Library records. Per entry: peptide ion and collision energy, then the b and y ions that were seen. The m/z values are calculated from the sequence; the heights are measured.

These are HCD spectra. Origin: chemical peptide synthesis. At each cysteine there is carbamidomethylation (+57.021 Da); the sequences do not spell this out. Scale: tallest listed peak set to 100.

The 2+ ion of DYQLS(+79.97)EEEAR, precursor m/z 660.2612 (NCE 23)
175.119 13 y1+
246.156 20 y2+
279.098 33 b2+
375.199 17 y3+
407.156 87 b3+
504.241 22 y4+
520.240 30 b4+
521.216 77 y8++
602.748 37 y9++
633.284 19 y5+
800.282 100 y6+
913.366 78 y7+
945.324 7 b7+

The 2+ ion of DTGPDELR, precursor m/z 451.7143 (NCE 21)
175.119 3 y1+
217.082 36 b2+
274.103 2 b3+
288.203 7 y2+
315.166 29 y5++
343.677 52 y6++
394.201 9 y7++
417.246 4 y3+
532.273 6 y4+
629.325 32 y5+
686.347 100 y6+

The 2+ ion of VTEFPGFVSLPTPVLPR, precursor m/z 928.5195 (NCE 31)
175.119 2 y1+
201.123 11 b2+
272.172 14 y2+
330.166 16 b3+
385.256 5 y3+
477.234 5 b4+
581.377 14 y5+
631.309 3 b6+
682.425 3 y6+
690.406 14 y13++
763.940 6 y14++
778.377 4 b7+
779.477 100 y7+
877.445 2 b8+
892.561 24 y8+
979.594 55 y9+
1078.662 28 y10+
1225.730 6 y11+
1282.752 15 y12+
1379.805 86 y13+
1526.873 4 y14+
1655.916 2 y15+

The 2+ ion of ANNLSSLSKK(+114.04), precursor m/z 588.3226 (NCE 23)
186.087 12 b2+
261.156 9 y1+
300.130 26 b3+
389.251 8 y2+
413.214 26 b4+
476.283 19 y3+
495.783 13 y8++
500.246 6 b5+
552.804 3 y9++
587.278 2 b6+
589.367 10 y4+
676.399 28 y5+
700.362 4 b7+
763.431 100 y6+
787.394 2 b8+
876.515 14 y7+
915.489 5 b9+
990.558 12 y8+

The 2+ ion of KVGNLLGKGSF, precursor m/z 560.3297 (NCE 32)
166.086 94 y1+
228.171 24 b2+
253.118 35 y2+
285.192 9 b3+
310.140 9 y3+
399.235 15 b4+
434.274 15 b9++
438.235 44 y4+
477.790 29 b10++
495.256 97 y5+
512.319 24 b5+
608.340 62 y6+
625.403 41 b6+
682.425 24 b7+
721.424 26 y7+
810.520 32 b8+
835.467 12 y8+
867.541 12 b9+
892.489 100 y9+
954.573 6 b10+
991.557 50 y10+

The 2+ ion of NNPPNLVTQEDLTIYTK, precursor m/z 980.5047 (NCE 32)
147.113 5 y1+
229.093 11 b2+
248.160 12 y2+
326.146 5 b3+
411.224 17 y3+
524.308 5 y4+
625.356 5 y5+
650.326 2 b6+
738.440 5 y6+
749.394 2 b7+
817.935 5 y14++
853.467 4 y7+
866.462 100 y15++
982.509 4 y8+
1110.568 4 y9+
1211.615 20 y10+
1310.684 10 y11+
1423.768 3 y12+
1537.811 3 y13+
1634.864 9 y14+
1731.916 3 y15+

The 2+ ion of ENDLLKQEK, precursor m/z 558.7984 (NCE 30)
147.113 63 y1+
276.155 43 y2+
323.200 3 y5++
379.742 10 y6++
404.214 100 y3+
494.277 13 y8++
532.309 19 y4+
645.393 15 y5+
713.383 10 b6+
758.477 6 y6+
841.441 6 b7+
873.504 40 y7+
970.484 6 b8+
987.547 27 y8+

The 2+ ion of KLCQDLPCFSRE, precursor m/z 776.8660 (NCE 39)
148.060 2 y1+
242.186 12 b2+
304.162 5 y2+
391.194 11 y3+
398.176 4 y6++
402.217 6 b3+
530.276 2 b4+
538.262 12 y4+
645.302 9 b5+
698.293 13 y5+
758.387 4 b6+
795.345 100 y6+
908.429 74 y7+
1023.456 24 y8+
1151.515 15 y9+
1311.546 22 y10+
1424.630 8 y11+

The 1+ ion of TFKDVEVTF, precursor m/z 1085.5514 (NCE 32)
249.123 13 b2+
267.134 5 y2+
377.218 14 b3+
492.245 100 b4+
591.314 75 b5+
720.356 67 b6+
819.425 56 b7+
837.435 13 y7+
920.472 16 b8+

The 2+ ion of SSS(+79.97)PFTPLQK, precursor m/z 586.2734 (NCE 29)
147.113 18 y1+
175.071 21 b2+
275.171 10 y2+
342.070 12 b3+
388.255 4 y3+
415.742 69 y7++
485.308 89 y4+
499.241 3 y8++
586.356 100 y5+
733.424 31 y6+
830.477 73 y7+
997.475 3 y8+

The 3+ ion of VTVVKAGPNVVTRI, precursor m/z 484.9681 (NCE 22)
201.123 27 b2+
300.192 1 b3+
389.251 3 y3+
433.758 1 b9++
483.293 2 b10++
488.319 7 y4+
527.822 13 y10++
577.356 39 y11++
587.388 1 y5+
626.890 100 y12++
677.414 41 y13++
855.505 2 y8+
866.509 1 b9+
926.542 3 y9+

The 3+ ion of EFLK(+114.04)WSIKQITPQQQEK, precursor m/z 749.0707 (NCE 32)
147.113 9 y1+
276.155 4 y2+
277.118 23 b2+
379.196 14 y6++
404.214 6 y3+
429.719 2 y7++
532.273 7 y4+
573.819 2 b8++
614.338 19 y10++
632.340 3 b4+
660.331 6 y5+
670.880 2 y11++
714.396 5 y12++
757.384 100 y6+
807.436 16 y13++
818.420 2 b5+
857.470 4 b13++
858.432 53 y7+
905.452 2 b6+
928.505 14 y14++
971.516 22 y8+
985.047 11 y15++
985.528 12 b15++
1099.574 14 y9+
1146.631 2 b8+
1227.669 6 y10+
1274.689 2 b9+
1387.773 1 b10+
1427.785 3 y12+
1613.865 2 y13+

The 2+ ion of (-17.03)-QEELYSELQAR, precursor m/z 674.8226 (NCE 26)
175.119 5 y1+
241.082 13 b2+
246.156 12 y2+
370.124 51 b3+
374.215 16 y3+
433.722 3 y7++
483.209 52 b4+
487.299 21 y4+
490.264 2 y8++
616.341 18 y5+
646.272 14 b5+
703.373 100 y6+
733.304 3 b6+
866.437 63 y7+
979.521 5 y8+

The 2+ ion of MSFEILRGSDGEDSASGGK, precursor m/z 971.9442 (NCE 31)
147.113 28 y1+
204.134 44 y2+
219.080 11 b2+
261.156 89 y3+
348.188 100 y4+
419.225 28 y5+
495.191 33 b4+
506.257 72 y6+
608.275 11 b5+
621.284 28 y7+
668.310 6 y14++
719.319 6 b13++
724.852 17 y15++
789.374 11 y16++
807.348 56 y9+
862.908 17 y17++
877.460 33 b7+
906.424 17 y18++
922.375 11 y10+
934.482 6 b8+
1021.514 11 b9+
1066.428 28 y12+
1136.541 100 b10+
1193.562 6 b11+
1222.529 11 y13+
1322.604 22 b12+
1335.614 11 y14+
1437.631 78 b13+
1448.698 11 y15+
1524.663 22 b14+
1595.701 28 b15+
1682.733 22 b16+
1739.754 11 b17+
1796.776 11 b18+